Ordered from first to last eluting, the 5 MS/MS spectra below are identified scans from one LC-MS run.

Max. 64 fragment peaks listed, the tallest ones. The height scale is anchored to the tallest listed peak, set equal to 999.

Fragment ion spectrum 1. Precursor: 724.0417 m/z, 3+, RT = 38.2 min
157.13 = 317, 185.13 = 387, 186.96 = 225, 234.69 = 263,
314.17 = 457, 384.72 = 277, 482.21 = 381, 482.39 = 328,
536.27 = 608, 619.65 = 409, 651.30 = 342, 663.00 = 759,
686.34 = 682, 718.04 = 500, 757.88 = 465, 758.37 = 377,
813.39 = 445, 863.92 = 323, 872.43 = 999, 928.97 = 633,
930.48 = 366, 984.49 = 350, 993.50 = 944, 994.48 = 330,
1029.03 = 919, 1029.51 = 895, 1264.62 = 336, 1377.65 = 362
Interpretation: IAELTQHLQDNKKDHHSR
P(correct): 90%
Could also be: nothing close
Order taken from the database: T5-Q6, H7-L8, Q9-K13, H15-R18
Peak labels:
157.13 = 317 = a2, 185.13 = 387 = b2, 186.96 = 225 = unknown, 234.69 = 263 = unknown,
314.17 = 457 = b3, 384.72 = 277 = unknown, 482.21 = 381 = unknown, 482.39 = 328 = unknown,
536.27 = 608 = y4, 619.65 = 409 = unknown, 651.30 = 342 = y5, 663.00 = 759 = unknown,
686.34 = 682 = y17+++, 718.04 = 500 = precursor-H2O+++, 757.88 = 465 = y12++, 758.37 = 377 = unknown,
813.39 = 445 = y13-NH3++, 863.92 = 323 = y14-NH3++, 872.43 = 999 = y14++, 928.97 = 633 = y15++,
930.48 = 366 = unknown, 984.49 = 350 = y16-H2O++, 993.50 = 944 = y16++, 994.48 = 330 = unknown,
1029.03 = 919 = y17++, 1029.51 = 895 = unknown, 1264.62 = 336 = y10, 1377.65 = 362 = unknown

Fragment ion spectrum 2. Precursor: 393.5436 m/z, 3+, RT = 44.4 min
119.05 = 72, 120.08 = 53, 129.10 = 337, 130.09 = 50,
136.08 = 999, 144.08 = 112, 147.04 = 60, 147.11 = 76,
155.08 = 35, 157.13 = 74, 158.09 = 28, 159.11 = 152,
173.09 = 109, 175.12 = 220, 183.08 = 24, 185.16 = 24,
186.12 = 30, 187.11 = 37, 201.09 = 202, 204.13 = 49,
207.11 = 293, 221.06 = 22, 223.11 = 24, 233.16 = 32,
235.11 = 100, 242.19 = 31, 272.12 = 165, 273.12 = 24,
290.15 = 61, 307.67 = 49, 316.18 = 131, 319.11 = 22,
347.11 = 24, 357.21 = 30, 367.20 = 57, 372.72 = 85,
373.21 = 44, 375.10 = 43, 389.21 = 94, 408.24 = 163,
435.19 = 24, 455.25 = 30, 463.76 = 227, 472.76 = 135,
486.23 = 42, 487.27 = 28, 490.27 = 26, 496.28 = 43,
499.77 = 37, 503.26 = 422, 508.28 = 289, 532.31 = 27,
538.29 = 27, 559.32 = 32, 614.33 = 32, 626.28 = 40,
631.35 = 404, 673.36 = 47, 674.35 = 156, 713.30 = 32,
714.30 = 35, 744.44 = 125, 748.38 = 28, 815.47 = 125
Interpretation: YAEAIKNVDR
P(correct): 99%
Could also be: nothing close
Order taken from the database: none
Peak labels:
119.05 = 72 = unknown, 120.08 = 53 = unknown, 129.10 = 337 = unknown, 130.09 = 50 = unknown,
136.08 = 999 = imm. Y, 144.08 = 112 = unknown, 147.04 = 60 = unknown, 147.11 = 76 = unknown,
155.08 = 35 = unknown, 157.13 = 74 = unknown, 158.09 = 28 = y1-NH3, 159.11 = 152 = unknown,
173.09 = 109 = int. AE-CO, 175.12 = 220 = y1, 183.08 = 24 = int. AE-H2O, 185.16 = 24 = unknown,
186.12 = 30 = unknown, 187.11 = 37 = unknown, 201.09 = 202 = int. AE, 204.13 = 49 = unknown,
207.11 = 293 = a2, 221.06 = 22 = unknown, 223.11 = 24 = unknown, 233.16 = 32 = unknown,
235.11 = 100 = b2, 242.19 = 31 = int. IK, 272.12 = 165 = int. AEA, 273.12 = 24 = y2-NH3,
290.15 = 61 = y2, 307.67 = 49 = y5-NH3++, 316.18 = 131 = y5++, 319.11 = 22 = unknown,
347.11 = 24 = unknown, 357.21 = 30 = unknown, 367.20 = 57 = unknown, 372.72 = 85 = y6++,
373.21 = 44 = unknown, 375.10 = 43 = unknown, 389.21 = 94 = y3, 408.24 = 163 = y7++,
435.19 = 24 = b4, 455.25 = 30 = unknown, 463.76 = 227 = y8-H2O++, 472.76 = 135 = y8++,
486.23 = 42 = y4-NH3, 487.27 = 28 = unknown, 490.27 = 26 = unknown, 496.28 = 43 = unknown,
499.77 = 37 = y9-NH3++, 503.26 = 422 = y4, 508.28 = 289 = y9++, 532.31 = 27 = unknown,
538.29 = 27 = unknown, 559.32 = 32 = unknown, 614.33 = 32 = y5-NH3, 626.28 = 40 = unknown,
631.35 = 404 = y5, 673.36 = 47 = unknown, 674.35 = 156 = unknown, 713.30 = 32 = unknown,
714.30 = 35 = unknown, 744.44 = 125 = y6, 748.38 = 28 = unknown, 815.47 = 125 = y7

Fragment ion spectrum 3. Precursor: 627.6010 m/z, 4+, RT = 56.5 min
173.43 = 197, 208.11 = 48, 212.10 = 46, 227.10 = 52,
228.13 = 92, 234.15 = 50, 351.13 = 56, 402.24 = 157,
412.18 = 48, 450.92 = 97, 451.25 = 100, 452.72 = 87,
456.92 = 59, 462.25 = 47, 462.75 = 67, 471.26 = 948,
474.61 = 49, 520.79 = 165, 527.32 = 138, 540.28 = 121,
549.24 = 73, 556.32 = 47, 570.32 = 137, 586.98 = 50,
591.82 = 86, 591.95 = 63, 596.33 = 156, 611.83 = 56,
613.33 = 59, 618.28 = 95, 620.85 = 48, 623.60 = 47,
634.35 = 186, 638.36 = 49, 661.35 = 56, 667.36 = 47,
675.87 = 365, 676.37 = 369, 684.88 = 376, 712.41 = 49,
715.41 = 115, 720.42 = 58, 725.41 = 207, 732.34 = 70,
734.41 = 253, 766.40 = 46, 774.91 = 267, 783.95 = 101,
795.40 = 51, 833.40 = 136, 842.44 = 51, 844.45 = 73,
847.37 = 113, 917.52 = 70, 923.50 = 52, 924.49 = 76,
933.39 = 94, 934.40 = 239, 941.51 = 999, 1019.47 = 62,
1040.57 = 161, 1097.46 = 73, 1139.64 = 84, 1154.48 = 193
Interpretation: KVEAVKGEQAVQTVVPENAKPASK
P(correct): 90%
Could also be: nothing close
Order taken from the database: K1-V5, K6-A10, N18-K20, P21-A22, S23-K24
Peak labels:
173.43 = 197 = unknown, 208.11 = 48 = unknown, 212.10 = 46 = unknown, 227.10 = 52 = int. PE,
228.13 = 92 = int. VQ, 234.15 = 50 = y2, 351.13 = 56 = unknown, 402.24 = 157 = y4,
412.18 = 48 = int. PENA, 450.92 = 97 = unknown, 451.25 = 100 = unknown, 452.72 = 87 = unknown,
456.92 = 59 = b13+++, 462.25 = 47 = y9-H2O++, 462.75 = 67 = y9-NH3++, 471.26 = 948 = y9++,
474.61 = 49 = unknown, 520.79 = 165 = b10++, 527.32 = 138 = b5, 540.28 = 121 = int. PENAK,
549.24 = 73 = unknown, 556.32 = 47 = unknown, 570.32 = 137 = b11++, 586.98 = 50 = unknown,
591.82 = 86 = unknown, 591.95 = 63 = unknown, 596.33 = 156 = unknown, 611.83 = 56 = unknown,
613.33 = 59 = unknown, 618.28 = 95 = unknown, 620.85 = 48 = y12++, 623.60 = 47 = unknown,
634.35 = 186 = b12++, 638.36 = 49 = unknown, 661.35 = 56 = unknown, 667.36 = 47 = unknown,
675.87 = 365 = b13-H2O++, 676.37 = 369 = b13-H2O++ isotope, 684.88 = 376 = b13++, 712.41 = 49 = unknown,
715.41 = 115 = y7, 720.42 = 58 = unknown, 725.41 = 207 = b14-H2O++, 732.34 = 70 = unknown,
734.41 = 253 = b14++, 766.40 = 46 = unknown, 774.91 = 267 = unknown, 783.95 = 101 = b15++,
795.40 = 51 = unknown, 833.40 = 136 = unknown, 842.44 = 51 = unknown, 844.45 = 73 = y8,
847.37 = 113 = unknown, 917.52 = 70 = unknown, 923.50 = 52 = y9-H2O, 924.49 = 76 = unknown,
933.39 = 94 = unknown, 934.40 = 239 = unknown, 941.51 = 999 = y9, 1019.47 = 62 = unknown,
1040.57 = 161 = b10, 1097.46 = 73 = unknown, 1139.64 = 84 = b11, 1154.48 = 193 = unknown

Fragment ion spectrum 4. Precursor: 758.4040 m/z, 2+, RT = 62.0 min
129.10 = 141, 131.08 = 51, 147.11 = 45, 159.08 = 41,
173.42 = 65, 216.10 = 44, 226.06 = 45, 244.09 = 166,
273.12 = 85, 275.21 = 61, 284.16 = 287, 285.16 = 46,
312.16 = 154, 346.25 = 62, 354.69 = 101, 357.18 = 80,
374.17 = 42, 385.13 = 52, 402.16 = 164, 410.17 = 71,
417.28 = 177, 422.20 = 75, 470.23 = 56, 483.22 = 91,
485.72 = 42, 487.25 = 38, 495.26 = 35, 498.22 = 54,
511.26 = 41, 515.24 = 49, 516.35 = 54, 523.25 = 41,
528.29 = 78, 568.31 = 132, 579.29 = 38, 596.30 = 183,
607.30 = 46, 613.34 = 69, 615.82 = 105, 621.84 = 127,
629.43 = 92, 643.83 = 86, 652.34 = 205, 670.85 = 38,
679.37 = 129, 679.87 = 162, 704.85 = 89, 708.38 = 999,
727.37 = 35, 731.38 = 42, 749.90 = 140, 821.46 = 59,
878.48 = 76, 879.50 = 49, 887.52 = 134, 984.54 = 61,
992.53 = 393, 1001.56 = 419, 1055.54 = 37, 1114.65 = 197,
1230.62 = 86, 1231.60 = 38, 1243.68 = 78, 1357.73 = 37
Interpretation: SANELNEELVAAKK
P(correct): 99%
Could also be: nothing close
Order taken from the database: S1-A2
Peak labels:
129.10 = 141 = y1-H2O, 131.08 = 51 = a2, 147.11 = 45 = y1, 159.08 = 41 = b2,
173.42 = 65 = unknown, 216.10 = 44 = unknown, 226.06 = 45 = unknown, 244.09 = 166 = unknown,
273.12 = 85 = b3, 275.21 = 61 = y2, 284.16 = 287 = unknown, 285.16 = 46 = unknown,
312.16 = 154 = unknown, 346.25 = 62 = y3, 354.69 = 101 = unknown, 357.18 = 80 = int. NEL,
374.17 = 42 = a4, 385.13 = 52 = b4-NH3, 402.16 = 164 = b4, 410.17 = 71 = unknown,
417.28 = 177 = y4, 422.20 = 75 = unknown, 470.23 = 56 = unknown, 483.22 = 91 = unknown,
485.72 = 42 = unknown, 487.25 = 38 = a5, 495.26 = 35 = unknown, 498.22 = 54 = b5-NH3,
511.26 = 41 = unknown, 515.24 = 49 = b5, 516.35 = 54 = y5, 523.25 = 41 = unknown,
528.29 = 78 = unknown, 568.31 = 132 = unknown, 579.29 = 38 = unknown, 596.30 = 183 = unknown,
607.30 = 46 = unknown, 613.34 = 69 = y11-H2O++, 615.82 = 105 = unknown, 621.84 = 127 = unknown,
629.43 = 92 = y6, 643.83 = 86 = unknown, 652.34 = 205 = unknown, 670.85 = 38 = y12-NH3++,
679.37 = 129 = y12++, 679.87 = 162 = y12++ isotope, 704.85 = 89 = unknown, 708.38 = 999 = unknown,
727.37 = 35 = unknown, 731.38 = 42 = unknown, 749.90 = 140 = precursor-NH3++, 821.46 = 59 = unknown,
878.48 = 76 = unknown, 879.50 = 49 = unknown, 887.52 = 134 = y8, 984.54 = 61 = y9-NH3,
992.53 = 393 = unknown, 1001.56 = 419 = y9, 1055.54 = 37 = unknown, 1114.65 = 197 = y10,
1230.62 = 86 = unknown, 1231.60 = 38 = unknown, 1243.68 = 78 = y11, 1357.73 = 37 = y12

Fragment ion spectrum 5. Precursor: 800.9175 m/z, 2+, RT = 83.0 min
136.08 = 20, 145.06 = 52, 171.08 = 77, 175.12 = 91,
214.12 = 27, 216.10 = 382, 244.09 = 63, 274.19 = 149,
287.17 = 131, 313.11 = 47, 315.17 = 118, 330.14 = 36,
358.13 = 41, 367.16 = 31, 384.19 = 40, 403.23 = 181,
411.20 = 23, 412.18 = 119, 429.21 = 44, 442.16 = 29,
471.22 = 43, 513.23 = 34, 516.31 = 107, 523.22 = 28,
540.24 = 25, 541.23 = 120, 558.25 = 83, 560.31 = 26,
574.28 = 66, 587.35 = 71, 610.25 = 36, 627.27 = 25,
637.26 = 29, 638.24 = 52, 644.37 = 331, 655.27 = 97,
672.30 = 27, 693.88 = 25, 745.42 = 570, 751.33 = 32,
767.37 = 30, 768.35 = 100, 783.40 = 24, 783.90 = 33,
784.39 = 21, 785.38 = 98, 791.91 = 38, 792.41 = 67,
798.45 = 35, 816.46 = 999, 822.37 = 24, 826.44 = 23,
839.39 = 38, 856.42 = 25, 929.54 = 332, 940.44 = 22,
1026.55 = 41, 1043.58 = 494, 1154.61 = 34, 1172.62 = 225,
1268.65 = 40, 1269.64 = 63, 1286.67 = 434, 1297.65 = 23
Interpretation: SGAVNENLATGAIEVR
P(correct): 99%
Could also be: nothing close
Order taken from the database: S1-G2
Peak labels:
136.08 = 20 = unknown, 145.06 = 52 = b2, 171.08 = 77 = unknown, 175.12 = 91 = y1,
214.12 = 27 = int. VN, 216.10 = 382 = b3, 244.09 = 63 = int. NE, 274.19 = 149 = y2,
287.17 = 131 = a4, 313.11 = 47 = unknown, 315.17 = 118 = b4, 330.14 = 36 = unknown,
358.13 = 41 = int. NEN, 367.16 = 31 = unknown, 384.19 = 40 = unknown, 403.23 = 181 = y3,
411.20 = 23 = b5-H2O, 412.18 = 119 = b5-NH3, 429.21 = 44 = b5, 442.16 = 29 = unknown,
471.22 = 43 = int. NENL, 513.23 = 34 = unknown, 516.31 = 107 = y4, 523.22 = 28 = unknown,
540.24 = 25 = b6-H2O, 541.23 = 120 = b6-NH3, 558.25 = 83 = b6, 560.31 = 26 = unknown,
574.28 = 66 = unknown, 587.35 = 71 = y5, 610.25 = 36 = unknown, 627.27 = 25 = unknown,
637.26 = 29 = unknown, 638.24 = 52 = unknown, 644.37 = 331 = y6, 655.27 = 97 = b7-NH3,
672.30 = 27 = b7, 693.88 = 25 = unknown, 745.42 = 570 = y7, 751.33 = 32 = unknown,
767.37 = 30 = b8-H2O, 768.35 = 100 = b8-NH3, 783.40 = 24 = unknown, 783.90 = 33 = unknown,
784.39 = 21 = unknown, 785.38 = 98 = b8, 791.91 = 38 = precursor-H2O++, 792.41 = 67 = precursor-NH3++,
798.45 = 35 = y8-H2O, 816.46 = 999 = y8, 822.37 = 24 = unknown, 826.44 = 23 = unknown,
839.39 = 38 = b9-NH3, 856.42 = 25 = b9, 929.54 = 332 = y9, 940.44 = 22 = b10-NH3,
1026.55 = 41 = unknown, 1043.58 = 494 = y10, 1154.61 = 34 = y11-H2O, 1172.62 = 225 = y11,
1268.65 = 40 = unknown, 1269.64 = 63 = y12-NH3, 1286.67 = 434 = y12, 1297.65 = 23 = unknown

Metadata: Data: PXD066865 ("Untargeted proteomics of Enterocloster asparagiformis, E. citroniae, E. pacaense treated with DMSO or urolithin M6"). Anaerobic cultures treated 4 h with 50 µM urolithin M6 or DMSO; cells pelleted, PBS-washed, sonicated in Tris/NaCl lysis buffer with protease inhibitors; soluble proteins analysed by untargeted LC-MS/MS on an Orbitrap Fusion. Recorded for this sample: material: cell lysate; treatment: vehicle (DMSO); time: 4 h. Digestion enzyme: trypsin. These spectra were measured on Orbitrap Fusion.